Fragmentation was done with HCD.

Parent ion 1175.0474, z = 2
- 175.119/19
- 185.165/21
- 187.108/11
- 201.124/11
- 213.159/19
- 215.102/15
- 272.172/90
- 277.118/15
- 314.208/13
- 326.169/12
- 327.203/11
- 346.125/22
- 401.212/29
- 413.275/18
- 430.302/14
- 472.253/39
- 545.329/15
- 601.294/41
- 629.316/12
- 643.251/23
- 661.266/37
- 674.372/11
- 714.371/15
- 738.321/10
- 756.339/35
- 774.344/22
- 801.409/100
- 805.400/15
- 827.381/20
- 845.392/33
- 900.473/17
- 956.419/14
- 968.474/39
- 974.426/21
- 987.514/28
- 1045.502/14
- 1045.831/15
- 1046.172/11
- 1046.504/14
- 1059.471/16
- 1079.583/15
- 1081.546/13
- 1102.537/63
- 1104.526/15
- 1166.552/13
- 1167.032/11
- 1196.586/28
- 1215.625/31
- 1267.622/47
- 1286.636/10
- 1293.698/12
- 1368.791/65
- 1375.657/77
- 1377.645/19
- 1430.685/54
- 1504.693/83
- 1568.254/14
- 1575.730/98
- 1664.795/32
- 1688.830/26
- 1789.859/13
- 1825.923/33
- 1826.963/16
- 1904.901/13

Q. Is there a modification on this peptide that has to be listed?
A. Yes, namely carbamidomethylation on C10.

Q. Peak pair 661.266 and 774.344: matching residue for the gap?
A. A difference of 113.078 is observed; it matches leucine or isoleucine (L/I), residue mass 113.084.

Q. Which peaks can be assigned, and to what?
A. y1 (175.119), a2 (187.108), int VT (201.124), b2 (215.102), y2 (272.172), int TED (346.125), y3 (401.212), y4 (472.253), y5 (601.294), b6-H2O (643.251), b6 (661.266), y6 (714.371), b7-H2O (756.339), b7 (774.344), y7 (801.409), b8-H2O (827.381), b8 (845.392), y8 (900.473), b9-H2O (956.419), b9 (974.426), y9 (987.514), y19-NH3 2+ (1059.471), y10 (1102.537), y11 (1215.625), y12 (1375.657), y13 (1504.693), y14 (1575.730), y15 (1688.830), y16 (1789.859), y17 (1904.901)

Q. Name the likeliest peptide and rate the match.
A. {"DVTEDTLAEC(cam)IDSVSLEAEPR": 0.99}

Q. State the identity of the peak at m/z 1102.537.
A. m/z 1102.537 is y10: the last 10 residues (DSVSLEAEPR), charge 1+.

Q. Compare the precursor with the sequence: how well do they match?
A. The calculated m/z equals 1175.0418; accordingly, the error equals +4.8 ppm.